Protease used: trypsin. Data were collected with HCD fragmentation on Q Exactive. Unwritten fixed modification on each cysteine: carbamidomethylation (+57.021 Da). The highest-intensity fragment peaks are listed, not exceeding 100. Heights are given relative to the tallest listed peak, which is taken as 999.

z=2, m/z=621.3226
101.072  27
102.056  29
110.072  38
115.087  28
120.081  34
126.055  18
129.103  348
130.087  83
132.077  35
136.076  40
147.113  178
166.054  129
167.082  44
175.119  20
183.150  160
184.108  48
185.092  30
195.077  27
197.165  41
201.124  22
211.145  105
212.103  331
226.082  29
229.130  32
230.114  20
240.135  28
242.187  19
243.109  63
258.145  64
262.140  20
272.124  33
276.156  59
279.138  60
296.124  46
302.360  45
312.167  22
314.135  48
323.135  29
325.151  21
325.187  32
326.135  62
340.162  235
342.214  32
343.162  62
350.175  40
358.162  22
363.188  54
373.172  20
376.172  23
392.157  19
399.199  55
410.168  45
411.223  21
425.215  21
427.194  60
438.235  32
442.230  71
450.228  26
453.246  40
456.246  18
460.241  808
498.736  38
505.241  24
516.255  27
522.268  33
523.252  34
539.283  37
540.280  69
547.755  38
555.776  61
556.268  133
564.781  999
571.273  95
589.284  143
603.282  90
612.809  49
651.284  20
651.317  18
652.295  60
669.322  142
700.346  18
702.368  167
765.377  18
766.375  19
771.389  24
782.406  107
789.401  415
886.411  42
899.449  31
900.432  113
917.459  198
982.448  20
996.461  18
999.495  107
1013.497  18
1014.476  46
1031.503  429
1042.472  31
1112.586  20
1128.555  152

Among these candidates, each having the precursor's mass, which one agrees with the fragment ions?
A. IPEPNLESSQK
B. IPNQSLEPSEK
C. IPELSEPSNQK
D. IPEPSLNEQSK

Best fit: B

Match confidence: very strong, 99%
Identified fragments: 101.072 imm(Q), 102.056 imm(E), 129.103 y1-H2O, 130.087 y1-NH3, 147.113 y1, 167.082 int(PS-H2O), 183.150 a2, 184.108 int(PN-CO), 185.092 int(PS), 201.124 int(SL), 211.145 b2, 212.103 int(PN), 243.109 int(NQ), 258.145 y2-H2O, 276.156 y2, 296.124 int(EPS-H2O), 314.135 int(EPS), 325.187 b3, 340.162 int(PNQ), 363.188 y3, 427.194 int(PNQS), 442.230 y4-H2O, 450.228 y8-H2O^2, 453.246 b4, 460.241 y4, 516.255 y9^2, 522.268 b5-H2O, 523.252 b5-NH3, 540.280 b5, 555.776 y10-H2O^2, 556.268 y10-NH3^2, 564.781 y10^2, 571.273 y5-H2O, 589.284 y5, 612.809 prec-NH3^2, 669.322 int(PNQSLE), 702.368 y6, 765.377 b7-NH3, 771.389 y7-H2O, 782.406 b7, 789.401 y7, 899.449 y8-H2O, 900.432 y8-NH3, 917.459 y8, 1013.497 y9-H2O, 1014.476 y9-NH3, 1031.503 y9, 1128.555 y10